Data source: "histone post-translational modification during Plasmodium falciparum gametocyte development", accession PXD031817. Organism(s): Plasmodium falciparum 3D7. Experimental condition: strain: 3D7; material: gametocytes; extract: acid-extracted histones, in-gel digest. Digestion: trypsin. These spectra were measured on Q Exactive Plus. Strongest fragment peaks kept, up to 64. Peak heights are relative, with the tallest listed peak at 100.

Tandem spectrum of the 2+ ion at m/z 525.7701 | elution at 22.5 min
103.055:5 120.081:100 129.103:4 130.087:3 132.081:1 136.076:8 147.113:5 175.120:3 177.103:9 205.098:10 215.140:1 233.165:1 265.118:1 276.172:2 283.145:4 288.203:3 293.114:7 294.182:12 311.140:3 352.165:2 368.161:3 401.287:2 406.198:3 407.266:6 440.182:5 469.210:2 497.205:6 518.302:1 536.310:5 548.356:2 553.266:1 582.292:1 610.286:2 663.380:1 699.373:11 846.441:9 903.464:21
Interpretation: FGFYEIFK
Estimated confidence: almost certain
Modifications: none | Formula: C55H71N9O12 | Intensity explained: 91% | Organism: Plasmodium falciparum
Assigned peaks: 147.113 y1 +K, 294.182 y2 +F, 407.266 y3 +I, 536.310 y4 +E, 699.373 y5 +Y, 846.441 y6 +F, 903.464 y7 +G, 205.098 b2 +FG, 352.165 b3 +F, 129.103 y1-18, 130.087 y1-17, 276.172 y2-18, 518.302 y4-18, 177.103 a2, 265.118 int YE-28, 283.145 int FY-28, 293.114 int YE, 311.140 int FY, 368.161 int GFY, 406.198 int YEI, 440.182 int FYE, 497.205 int GFYE, 553.266 int FYEI, 120.081 F immonium, 136.076 Y immonium